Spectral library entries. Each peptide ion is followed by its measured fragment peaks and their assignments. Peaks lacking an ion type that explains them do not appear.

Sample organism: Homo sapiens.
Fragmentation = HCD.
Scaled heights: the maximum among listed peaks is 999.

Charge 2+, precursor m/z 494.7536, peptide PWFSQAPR
120.081	160	Imm-F
158.093	23	y1-NH3
159.092	200	Imm-W
175.119	145	y1
255.145	77	y2-NH3
256.145	359	a2
272.171	97	y2
284.139	322	b2
343.207	27	y3
363.168	18	FSQ internal
434.203	26	FSQA internal
437.717	64	y7-NH3^2
471.269	35	y4
558.302	317	y5
687.357	22	y6-H2O
688.346	26	y6-NH3
705.367	999	y6
891.446	609	y7
Assignment confidence: 0.99